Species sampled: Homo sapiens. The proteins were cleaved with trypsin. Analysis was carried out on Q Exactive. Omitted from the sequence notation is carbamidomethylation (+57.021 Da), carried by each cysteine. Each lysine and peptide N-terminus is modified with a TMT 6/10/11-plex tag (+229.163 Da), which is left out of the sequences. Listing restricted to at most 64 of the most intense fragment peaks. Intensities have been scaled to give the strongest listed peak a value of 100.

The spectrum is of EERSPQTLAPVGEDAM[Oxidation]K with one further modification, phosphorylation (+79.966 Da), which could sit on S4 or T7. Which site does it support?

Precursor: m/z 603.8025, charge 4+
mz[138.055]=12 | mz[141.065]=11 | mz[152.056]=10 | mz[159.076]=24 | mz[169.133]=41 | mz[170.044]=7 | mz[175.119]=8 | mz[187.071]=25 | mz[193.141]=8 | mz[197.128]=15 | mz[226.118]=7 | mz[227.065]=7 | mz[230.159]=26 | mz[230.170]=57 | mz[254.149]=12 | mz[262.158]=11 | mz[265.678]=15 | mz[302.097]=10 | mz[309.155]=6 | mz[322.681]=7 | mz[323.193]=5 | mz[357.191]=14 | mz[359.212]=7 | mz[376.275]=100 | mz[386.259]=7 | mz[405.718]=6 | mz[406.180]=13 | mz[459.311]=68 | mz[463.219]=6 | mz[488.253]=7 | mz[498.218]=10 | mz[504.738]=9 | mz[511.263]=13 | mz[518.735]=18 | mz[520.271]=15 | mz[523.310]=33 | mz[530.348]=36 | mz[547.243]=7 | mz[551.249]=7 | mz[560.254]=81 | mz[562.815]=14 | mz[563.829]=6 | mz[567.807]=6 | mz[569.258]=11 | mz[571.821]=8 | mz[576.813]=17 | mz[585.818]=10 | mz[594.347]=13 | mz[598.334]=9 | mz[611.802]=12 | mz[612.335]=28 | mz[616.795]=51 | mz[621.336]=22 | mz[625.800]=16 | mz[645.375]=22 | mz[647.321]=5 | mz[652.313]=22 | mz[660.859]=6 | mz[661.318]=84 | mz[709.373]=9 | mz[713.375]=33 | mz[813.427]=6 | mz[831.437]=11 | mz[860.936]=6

Evidence: b4++ at 406.180 and b6++ at 518.735. Fits S4. Does not fit T7. The modification lies on S4, hence EERS[Phospho]PQTLAPVGEDAM[Oxidation]K.

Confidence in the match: 0.99
Assignments:
y1: 376.275
y2: 523.310
y2++: 262.158
y3: 594.347
y4: 709.373
b1: 359.212
b2: 488.253
b3++: 322.681
b4++: 406.180
b6++: 518.735
b7++: 569.258
b8++: 625.800
b9++: 661.318
y2-CH4SO: 459.311
y2-CH4SO++: 230.159
y3-CH4SO: 530.348
y4-CH4SO: 645.375
y6-CH4SO: 831.437
b4-H3PO4: 713.375
b4-H3PO4++: 357.191
b5-H3PO4++: 405.718
b7-H3PO4++: 520.271
b7-H2O++: 560.254
b8-H3PO4++: 576.813
b8-H2O++: 616.795
b9-H3PO4++: 612.335
b9-H2O++: 652.313
b10-H3PO4++: 660.859
b14-H3PO4++: 860.936
int GE-CO: 159.076
int PV-CO: 169.133
int GE: 187.071
int PV: 197.128
int PQ: 226.118
int PVG: 254.149
int GED: 302.097
int PVGED: 498.218
whole tag: 230.170